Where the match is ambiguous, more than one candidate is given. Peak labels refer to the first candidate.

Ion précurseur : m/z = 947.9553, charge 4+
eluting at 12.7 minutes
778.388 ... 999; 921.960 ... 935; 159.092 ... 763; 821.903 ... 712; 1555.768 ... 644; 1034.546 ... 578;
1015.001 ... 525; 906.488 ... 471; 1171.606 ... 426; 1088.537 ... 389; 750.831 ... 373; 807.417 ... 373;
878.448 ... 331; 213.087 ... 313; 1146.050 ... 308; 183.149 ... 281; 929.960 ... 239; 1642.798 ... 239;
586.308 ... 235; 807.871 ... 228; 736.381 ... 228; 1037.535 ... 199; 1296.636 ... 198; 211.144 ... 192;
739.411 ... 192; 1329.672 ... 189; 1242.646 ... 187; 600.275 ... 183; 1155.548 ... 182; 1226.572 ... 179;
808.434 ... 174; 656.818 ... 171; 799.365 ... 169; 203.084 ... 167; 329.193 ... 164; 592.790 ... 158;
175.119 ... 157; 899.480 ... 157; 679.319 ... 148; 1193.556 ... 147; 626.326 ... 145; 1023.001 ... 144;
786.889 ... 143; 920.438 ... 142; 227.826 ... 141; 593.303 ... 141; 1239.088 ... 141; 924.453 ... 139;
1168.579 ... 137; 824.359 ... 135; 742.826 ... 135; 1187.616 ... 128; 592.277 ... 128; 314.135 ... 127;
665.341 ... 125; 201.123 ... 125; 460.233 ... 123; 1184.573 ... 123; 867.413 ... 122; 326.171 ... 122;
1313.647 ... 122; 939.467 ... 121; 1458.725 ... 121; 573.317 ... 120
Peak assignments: 175.119 -> y(1) +R | 329.193 -> y(3) +GP | 460.233 -> y(4) +M | 573.317 -> y(5) +L | 736.381 -> y(6) +Y | 807.417 -> y(7) +A | 906.488 -> y(8) +V | 1034.546 -> y(9) +Q | 1171.606 -> y(10) +H | 586.308 -> y(10)++ | 1242.646 -> y(11) +A | 1329.672 -> y(12) +S | 665.341 -> y(12)++ | 1458.725 -> y(13) +E | 1555.768 -> y(14) +P | 778.388 -> y(14)++ | 1642.798 -> y(15) +S | 821.903 -> y(15)++ | 878.448 -> y(16)++ +L | 921.960 -> y(17)++ +S | 1015.001 -> y(18)++ +W | 1088.537 -> y(19)++ +F | 1146.050 -> y(20)++ +D | 1239.088 -> y(21)++ +W | 1193.556 -> y(31)+++ | 211.144 -> b(2) +LP | 326.171 -> b(3) +D | 739.411 -> b(7) | 1037.535 -> b(10) +SPN | 1184.573 -> b(11) +M[Oxidation] | 592.790 -> b(11)++ | 656.818 -> b(12)++ +Q | 808.434 -> b(8)-H2O | 183.149 -> a(2) | 201.123 -> int(SL) | 213.087 -> int(PD) | 314.135 -> int(SPE) | 626.326 -> int(PDSGLR) | 159.092 -> W immonium
Possible peptides:
- LPDSGLRSPNM[Oxidation]QWDFWSLSPESAHQVAYLMGPR	99%
Mods: oxidation on M11
Elemental formula: C169H250N46O50S2
Error: +1.2 ppm
Bonds covered: 25 of 32
Measured neutral mass: 3787.792 Da

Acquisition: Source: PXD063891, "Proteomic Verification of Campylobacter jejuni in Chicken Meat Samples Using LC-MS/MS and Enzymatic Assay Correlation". Bacterial colonies isolated from retail chicken meat, screened with a chromogenic hippuricase assay for Campylobacter jejuni, were analysed by shotgun proteomics to verify species identity. Isolates with both positive and negative enzymatic results were included. Sample conditions: material: bacterial colonies isolated from retail chicken meat; medium: selective agar, microaerobic, 37 °C; extract: whole-cell lysate, in-gel trypsin digest. Peptides were produced with trypsin as the protease. Note that the instrument was Orbitrap Exploris 240.